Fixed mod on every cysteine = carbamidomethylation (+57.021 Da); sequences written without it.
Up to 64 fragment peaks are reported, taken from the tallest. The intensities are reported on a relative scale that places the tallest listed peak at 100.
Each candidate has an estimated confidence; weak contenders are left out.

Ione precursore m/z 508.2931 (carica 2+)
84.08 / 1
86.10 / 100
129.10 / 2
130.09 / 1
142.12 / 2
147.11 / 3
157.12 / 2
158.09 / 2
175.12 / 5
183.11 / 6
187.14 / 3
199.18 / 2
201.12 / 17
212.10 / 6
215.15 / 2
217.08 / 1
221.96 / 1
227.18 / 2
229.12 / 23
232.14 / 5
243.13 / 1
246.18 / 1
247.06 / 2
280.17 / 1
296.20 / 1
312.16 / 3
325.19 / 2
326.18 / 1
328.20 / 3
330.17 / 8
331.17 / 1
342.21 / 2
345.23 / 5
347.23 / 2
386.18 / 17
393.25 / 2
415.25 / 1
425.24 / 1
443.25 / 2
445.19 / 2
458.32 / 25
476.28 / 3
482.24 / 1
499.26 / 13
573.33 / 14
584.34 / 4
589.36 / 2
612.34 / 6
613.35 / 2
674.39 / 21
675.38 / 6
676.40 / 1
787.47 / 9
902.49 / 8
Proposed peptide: IDITDLLGR, 0.99
Modifications: none
Chemical formula: C44H78N12O15
Theoretical neutral mass: 1014.5710 Da
Precursor mass error: +0.7 ppm
Matched intensity: 65%
Bonds covered: 7 of 8
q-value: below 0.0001
Protein match: Capsular polysaccharide biosynthesis protein (SP_0103, A0A0H2UMZ0)
Taxon: Streptococcus pneumoniae
Order taken from the database: D5-L6
Fragment matches: 175.12 [y1], 232.14 [y2], 345.23 [y3], 573.33 [y5], 674.39 [y6], 787.47 [y7], 902.49 [y8], 229.12 [b2], 342.21 [b3], 443.25 [b4], 158.09 [y1-NH3], 328.20 [y3-NH3], 425.24 [b4-H2O], 201.12 [a2], 217.08 [int TD], 227.18 [int LL], 312.16 [int DIT-H2O], 330.17 [int DIT], 445.19 [int DITD], 86.10 [immonium L/I]
Looks chimeric with: RNDLLPNLIETVK, 3+, precursor 508.96. Ions: 147.11 [y1], 246.18 [y2], 347.23 [y3], 386.18 [b3], 476.28 [y4], 499.26 [b4], 589.36 [y5]

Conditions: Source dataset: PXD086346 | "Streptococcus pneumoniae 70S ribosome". The sample originates from Streptococcus pneumoniae TIGR4. The study checks for ribosomal protein bL27 and its N-terminal processing in purified 70S ribosomes of Streptococcus pneumoniae. Ribosomes from wild-type TIGR4 are compared with those from a TIGR4 mutant lacking the Prp protease, one run each. Sample conditions: strain: TIGR4; material: purified 70S ribosome; genotype: wild type; extract: in-gel trypsin digest, three gel slices. Peptides were generated by digestion with trypsin. Instrument = Q Exactive HF.